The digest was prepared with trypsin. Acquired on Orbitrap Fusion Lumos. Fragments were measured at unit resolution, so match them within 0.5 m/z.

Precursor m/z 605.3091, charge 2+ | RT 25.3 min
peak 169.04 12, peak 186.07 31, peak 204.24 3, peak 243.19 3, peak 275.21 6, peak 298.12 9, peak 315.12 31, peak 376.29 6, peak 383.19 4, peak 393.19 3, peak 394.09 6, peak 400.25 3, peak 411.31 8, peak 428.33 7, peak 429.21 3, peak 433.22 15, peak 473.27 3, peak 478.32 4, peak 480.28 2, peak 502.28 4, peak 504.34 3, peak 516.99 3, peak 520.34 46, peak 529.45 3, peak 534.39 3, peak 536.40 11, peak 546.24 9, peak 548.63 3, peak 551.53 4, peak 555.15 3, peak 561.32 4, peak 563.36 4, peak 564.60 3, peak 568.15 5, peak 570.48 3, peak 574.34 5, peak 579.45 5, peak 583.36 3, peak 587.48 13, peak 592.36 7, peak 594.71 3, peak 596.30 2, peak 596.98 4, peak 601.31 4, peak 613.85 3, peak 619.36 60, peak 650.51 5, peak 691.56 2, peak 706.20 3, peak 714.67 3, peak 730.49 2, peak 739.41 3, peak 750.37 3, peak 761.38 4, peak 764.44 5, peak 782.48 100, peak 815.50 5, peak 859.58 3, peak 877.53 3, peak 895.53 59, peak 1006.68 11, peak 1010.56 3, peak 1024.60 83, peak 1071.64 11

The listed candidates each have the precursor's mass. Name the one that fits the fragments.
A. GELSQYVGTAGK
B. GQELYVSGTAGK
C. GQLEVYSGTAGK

Chosen: B (GQELYVSGTAGK). The counts of b and y ions that match are 5 for A, 13 for B and 10 for C.

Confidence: 99%
Fragment ions: 204.24 -> y2; 275.21 -> y3; 376.29 -> y4; 433.22 -> y5; 520.34 -> y6; 619.36 -> y7; 782.48 -> y8; 895.53 -> y9; 1024.60 -> y10; 186.07 -> b2; 315.12 -> b3; 428.33 -> b4; 1006.68 -> b10; 502.28 -> y6-18; 601.31 -> y7-18; 764.44 -> y8-18; 877.53 -> y9-18; 169.04 -> b2-17; 298.12 -> b3-17; 411.31 -> b4-17; 574.34 -> b5-17; 400.25 -> a4; 563.36 -> a5; 429.21 -> b4 M+1